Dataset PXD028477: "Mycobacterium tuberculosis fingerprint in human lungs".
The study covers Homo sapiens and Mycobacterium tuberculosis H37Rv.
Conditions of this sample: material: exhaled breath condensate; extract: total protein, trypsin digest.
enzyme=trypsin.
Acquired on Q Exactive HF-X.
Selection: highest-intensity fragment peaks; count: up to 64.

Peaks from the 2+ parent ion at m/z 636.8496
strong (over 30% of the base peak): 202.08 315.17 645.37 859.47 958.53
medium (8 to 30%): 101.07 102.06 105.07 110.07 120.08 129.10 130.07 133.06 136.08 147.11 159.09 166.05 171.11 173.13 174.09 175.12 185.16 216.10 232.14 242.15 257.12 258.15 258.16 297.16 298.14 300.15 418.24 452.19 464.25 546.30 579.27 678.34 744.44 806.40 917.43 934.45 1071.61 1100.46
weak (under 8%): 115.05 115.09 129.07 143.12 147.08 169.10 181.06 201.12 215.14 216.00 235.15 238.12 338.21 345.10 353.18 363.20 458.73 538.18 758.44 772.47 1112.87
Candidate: NSIVDVVQSVGR (99%)
Modifications: none
Chemical formula: C53H93N17O19
Explained intensity: 51%
Bond coverage: 9 of 11
Neutral mass: 1271.685 Da
Fragment matches: y1 = 175.12, y2 = 232.14, y4 = 418.24, y5 = 546.30, y6 = 645.37, y7 = 744.44, y8 = 859.47, y9 = 958.53, y10 = 1071.61, b2 = 202.08, b3 = 315.17, b3-H2O = 297.16, b3-NH3 = 298.14, a2 = 174.09, internal SI-CO = 173.13, internal SI = 201.12, internal QS = 216.10, imm. Q = 101.07